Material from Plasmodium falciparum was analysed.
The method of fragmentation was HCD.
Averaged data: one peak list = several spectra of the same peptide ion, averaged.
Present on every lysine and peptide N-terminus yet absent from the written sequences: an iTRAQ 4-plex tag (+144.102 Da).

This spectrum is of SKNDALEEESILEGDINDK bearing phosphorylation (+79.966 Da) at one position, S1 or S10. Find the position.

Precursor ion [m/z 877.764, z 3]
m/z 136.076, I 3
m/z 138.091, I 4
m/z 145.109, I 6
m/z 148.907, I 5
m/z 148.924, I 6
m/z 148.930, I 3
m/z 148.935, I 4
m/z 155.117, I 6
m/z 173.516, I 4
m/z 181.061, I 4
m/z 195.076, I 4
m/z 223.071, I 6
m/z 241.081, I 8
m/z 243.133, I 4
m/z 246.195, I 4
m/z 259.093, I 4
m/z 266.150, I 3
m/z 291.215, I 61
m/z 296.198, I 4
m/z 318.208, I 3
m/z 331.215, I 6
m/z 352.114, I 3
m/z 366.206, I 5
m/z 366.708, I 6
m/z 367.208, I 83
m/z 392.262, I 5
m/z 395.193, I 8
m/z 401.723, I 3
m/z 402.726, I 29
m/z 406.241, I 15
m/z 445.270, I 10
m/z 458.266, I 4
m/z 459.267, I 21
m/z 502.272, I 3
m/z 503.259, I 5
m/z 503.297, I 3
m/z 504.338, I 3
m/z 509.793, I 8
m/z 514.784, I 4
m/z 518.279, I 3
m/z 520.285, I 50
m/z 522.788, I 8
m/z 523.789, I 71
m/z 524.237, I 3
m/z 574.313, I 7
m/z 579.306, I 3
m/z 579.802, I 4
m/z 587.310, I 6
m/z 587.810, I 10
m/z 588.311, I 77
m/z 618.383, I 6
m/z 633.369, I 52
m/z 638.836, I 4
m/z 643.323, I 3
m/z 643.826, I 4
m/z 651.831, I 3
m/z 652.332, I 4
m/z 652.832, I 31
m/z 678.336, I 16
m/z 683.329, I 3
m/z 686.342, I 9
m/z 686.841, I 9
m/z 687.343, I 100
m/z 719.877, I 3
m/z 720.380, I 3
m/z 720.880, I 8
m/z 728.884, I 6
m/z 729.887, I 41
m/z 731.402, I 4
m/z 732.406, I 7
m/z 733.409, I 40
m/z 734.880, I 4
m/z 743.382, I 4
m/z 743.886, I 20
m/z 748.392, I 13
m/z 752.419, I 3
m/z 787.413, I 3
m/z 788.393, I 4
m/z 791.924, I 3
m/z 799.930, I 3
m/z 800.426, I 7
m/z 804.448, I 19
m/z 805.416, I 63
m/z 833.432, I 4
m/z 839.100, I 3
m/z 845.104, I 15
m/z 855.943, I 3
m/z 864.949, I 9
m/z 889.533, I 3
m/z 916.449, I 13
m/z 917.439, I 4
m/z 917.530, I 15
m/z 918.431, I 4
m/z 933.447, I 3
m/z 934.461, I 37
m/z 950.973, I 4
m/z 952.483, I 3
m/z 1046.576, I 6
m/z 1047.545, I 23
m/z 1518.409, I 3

The site of modification is S10; the peptide is SKNDALEEES[Phospho]ILEGDINDK. The evidence from b4++ at 367.208, b7++ at 523.789 and b8++ at 588.311 fits S10 and not S1.

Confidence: very strong
Assigned peaks:
145.11,whole tag
241.08,int. EE-H2O
243.13,int. LE
259.09,int. EE
291.22,y1+
367.21,b4++
402.73,b5++
406.24,y2+
459.27,b6++
502.27,y3-H2O+
503.26,y3-NH3+
504.34,b2+
514.78,b7-H2O++
520.29,y3+
523.79,b7++
579.31,b8-H2O++
579.80,b8-NH3++
588.31,b8++
618.38,b3+
633.37,y4+
643.83,b9-H2O++
652.83,b9++
687.34,b10-H3PO4++
733.41,b4+
743.89,b11-H3PO4++
748.39,y5+
787.41,b5-NH3+
788.39,y6-NH3+
800.43,b12-H3PO4++
804.45,b5+
805.42,y6+
845.10,p-H3PO4+++
864.95,b13-H3PO4++
889.53,a6+
916.45,y7-H2O+
917.44,y7-NH3+
917.53,b6+
918.43,y7-NH3+ 13C
933.45,b14-H2O++
934.46,y7+
950.97,b15-H3PO4++
1046.58,b7+
1047.55,y8+